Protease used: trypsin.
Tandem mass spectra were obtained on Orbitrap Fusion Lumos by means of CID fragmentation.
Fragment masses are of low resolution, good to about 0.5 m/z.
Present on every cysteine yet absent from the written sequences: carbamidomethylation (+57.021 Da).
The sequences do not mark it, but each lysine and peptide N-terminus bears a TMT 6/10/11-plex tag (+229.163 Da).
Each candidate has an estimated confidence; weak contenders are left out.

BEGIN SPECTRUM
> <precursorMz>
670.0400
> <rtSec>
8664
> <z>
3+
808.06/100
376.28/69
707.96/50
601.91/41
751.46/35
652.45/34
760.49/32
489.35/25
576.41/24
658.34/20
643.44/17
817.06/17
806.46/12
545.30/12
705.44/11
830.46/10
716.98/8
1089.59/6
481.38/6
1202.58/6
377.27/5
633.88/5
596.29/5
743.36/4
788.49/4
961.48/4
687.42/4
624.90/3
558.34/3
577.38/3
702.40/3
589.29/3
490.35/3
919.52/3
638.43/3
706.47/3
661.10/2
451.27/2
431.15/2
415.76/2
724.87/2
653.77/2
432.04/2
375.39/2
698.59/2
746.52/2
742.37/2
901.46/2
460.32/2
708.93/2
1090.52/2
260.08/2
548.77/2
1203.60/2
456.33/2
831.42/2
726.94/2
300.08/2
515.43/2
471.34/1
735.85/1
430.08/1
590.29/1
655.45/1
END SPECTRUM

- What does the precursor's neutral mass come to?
  2007.098 Da, which is the difference m/z − 1.00728 multiplied by 3.

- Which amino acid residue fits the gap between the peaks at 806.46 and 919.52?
  The peaks are 113.06 apart, matching leucine or isoleucine (L/I) with residue mass 113.08.

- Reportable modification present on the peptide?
  Modifications to report: none.

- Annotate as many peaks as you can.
  376.28 y1; 489.35 y2; 576.41 y3; 705.44 y4; 806.46 y5; 919.52 y6; 589.29 b3; 702.40 b4; 830.46 b5; 961.48 b6; 481.38 b6 2+; 1089.59 b7; 545.30 b7 2+; 1202.58 b8; 601.91 b8 2+; 652.45 b9 2+; 716.98 b10 2+; 760.49 b11 2+; 817.06 b12 2+; 558.34 y3-H2O; 687.42 y4-H2O; 788.49 y5-H2O; 451.27 y6-H2O 2+; 643.44 b9-H2O 2+; 707.96 b10-H2O 2+; 751.46 b11-H2O 2+; 808.06 b12-H2O 2+; 377.27 y1 isotope; 490.35 y2 isotope; 577.38 y3 isotope; 590.29 b3 isotope; 706.47 y4 isotope; 831.42 b5 isotope; 1090.52 b7 isotope; 1203.60 b8 isotope

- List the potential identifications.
  ETELQMQLTESLK (prob. 0.99)